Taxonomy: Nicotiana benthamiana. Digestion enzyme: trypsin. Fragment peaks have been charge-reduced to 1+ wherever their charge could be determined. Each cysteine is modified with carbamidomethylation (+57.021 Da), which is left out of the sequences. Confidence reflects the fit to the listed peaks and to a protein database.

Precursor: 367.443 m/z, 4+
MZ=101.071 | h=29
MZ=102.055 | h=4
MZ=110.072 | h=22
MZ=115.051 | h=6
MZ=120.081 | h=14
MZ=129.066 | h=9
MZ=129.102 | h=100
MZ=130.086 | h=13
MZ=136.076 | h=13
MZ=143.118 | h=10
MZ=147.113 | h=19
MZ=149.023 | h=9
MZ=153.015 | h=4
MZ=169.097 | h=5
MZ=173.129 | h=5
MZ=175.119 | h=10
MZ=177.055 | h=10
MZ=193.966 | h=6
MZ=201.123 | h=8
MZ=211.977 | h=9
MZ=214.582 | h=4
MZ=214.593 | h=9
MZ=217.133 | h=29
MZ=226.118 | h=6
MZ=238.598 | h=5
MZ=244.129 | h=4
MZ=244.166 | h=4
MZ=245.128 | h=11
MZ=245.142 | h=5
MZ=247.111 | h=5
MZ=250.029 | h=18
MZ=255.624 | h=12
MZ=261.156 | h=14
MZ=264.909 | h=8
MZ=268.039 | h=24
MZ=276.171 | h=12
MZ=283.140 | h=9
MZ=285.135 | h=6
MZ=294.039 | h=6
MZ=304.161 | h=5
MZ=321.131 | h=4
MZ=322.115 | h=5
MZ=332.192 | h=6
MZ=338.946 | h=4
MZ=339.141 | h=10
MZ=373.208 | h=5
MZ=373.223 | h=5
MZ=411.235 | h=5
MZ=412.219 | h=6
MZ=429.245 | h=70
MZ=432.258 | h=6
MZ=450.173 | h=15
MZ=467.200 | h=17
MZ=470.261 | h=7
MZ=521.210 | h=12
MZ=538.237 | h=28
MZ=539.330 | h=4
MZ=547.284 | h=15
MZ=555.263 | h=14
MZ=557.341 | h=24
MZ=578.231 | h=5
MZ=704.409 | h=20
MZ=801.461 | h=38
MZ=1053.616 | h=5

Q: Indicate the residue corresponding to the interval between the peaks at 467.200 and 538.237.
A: Measured gap 71.037 versus residue mass 71.037: a match to alanine (A).

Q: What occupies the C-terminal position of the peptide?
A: Lysine, symbol K.

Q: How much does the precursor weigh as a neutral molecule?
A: 1465.743 Da. Working: subtract the proton mass 1.00728 from the m/z, then multiply by 4.

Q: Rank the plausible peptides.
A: SNHQAQPFKPANK
Match probability: 99%

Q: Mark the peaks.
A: 147.113 -> y1; 261.156 -> y2; 332.192 -> y3; 429.245 -> y4; 557.341 -> y5; 704.409 -> y6; 801.461 -> y7; 339.141 -> b3; 467.200 -> b4; 538.237 -> b5; 129.102 -> y1-H2O; 130.086 -> y1-NH3; 244.129 -> y2-NH3; 411.235 -> y4-H2O; 412.219 -> y4-NH3; 321.131 -> b3-H2O; 322.115 -> b3-NH3; 450.173 -> b4-NH3; 521.210 -> b5-NH3; 169.097 -> int PA; 217.133 -> int PF-CO; 226.118 -> int QP; 245.128 -> int PF; 276.171 -> int FK; 283.140 -> int PAN; 373.223 -> int PFK; 101.071 -> immonium Q; 110.072 -> immonium H; 120.081 -> immonium F

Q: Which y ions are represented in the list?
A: y1, y2, y3, y4, y5, y6 and y7.